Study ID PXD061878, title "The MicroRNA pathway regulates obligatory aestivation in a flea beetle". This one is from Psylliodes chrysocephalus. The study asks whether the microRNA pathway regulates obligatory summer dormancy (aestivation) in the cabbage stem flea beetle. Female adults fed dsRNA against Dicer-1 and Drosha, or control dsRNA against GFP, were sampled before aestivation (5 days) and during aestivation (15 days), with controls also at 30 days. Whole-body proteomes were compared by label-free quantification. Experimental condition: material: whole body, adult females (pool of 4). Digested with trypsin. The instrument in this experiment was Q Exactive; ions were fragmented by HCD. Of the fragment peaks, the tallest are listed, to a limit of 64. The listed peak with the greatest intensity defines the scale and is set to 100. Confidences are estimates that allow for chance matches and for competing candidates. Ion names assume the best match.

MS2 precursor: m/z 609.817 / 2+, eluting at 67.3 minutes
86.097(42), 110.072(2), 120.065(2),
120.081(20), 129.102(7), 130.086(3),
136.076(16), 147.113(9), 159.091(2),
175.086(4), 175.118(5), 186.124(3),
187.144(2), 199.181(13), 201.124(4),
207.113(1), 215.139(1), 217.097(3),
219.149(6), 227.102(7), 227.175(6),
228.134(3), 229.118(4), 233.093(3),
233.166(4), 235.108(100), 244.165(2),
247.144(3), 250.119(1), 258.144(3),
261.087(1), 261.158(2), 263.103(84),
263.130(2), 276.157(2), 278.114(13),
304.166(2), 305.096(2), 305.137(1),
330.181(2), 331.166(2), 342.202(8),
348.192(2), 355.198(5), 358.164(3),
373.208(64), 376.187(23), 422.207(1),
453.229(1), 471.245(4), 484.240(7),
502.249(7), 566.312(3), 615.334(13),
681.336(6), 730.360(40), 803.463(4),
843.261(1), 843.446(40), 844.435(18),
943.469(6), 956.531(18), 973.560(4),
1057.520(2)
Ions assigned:
86.097	immonium L/I
120.081	immonium F
129.102	y1-H2O
130.086	y1-NH3
147.113	y1
199.181	int(LL-CO)
201.124	int(LD-CO)
227.102	int(EP)
227.175	int(LL)
229.118	int(LD)
233.166	int(FL-CO)
235.108	a2
258.144	y2-H2O
261.158	int(FL)
263.103	b2
276.157	y2
342.202	int(LLD)
348.192	a3
355.198	y3-H2O
373.208	y3
376.187	b3
471.245	int(LDIE)
484.240	y4-H2O
502.249	y4
615.334	y5
730.360	y6
843.446	y7
943.469	b8
956.531	y8
Candidate: DFLLDIEPEK
ID confidence: near certain
Modifications: none; Molecular formula: C56H87N11O19; Calculated mass: 1217.6180 Da; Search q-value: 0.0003; Source protein: Uncharacterized protein (PSYICH_LOCUS7881, A0A9P0G9J8); Taxon: Psylliodes chrysocephalus
Further peaks fit a co-eluting peptide: YNVYDLFMR, charge 2, m/z 610.79; its peaks: y1 175.118, b2 278.114, y3 453.229, y4 566.312, y5 681.336, y8 1057.520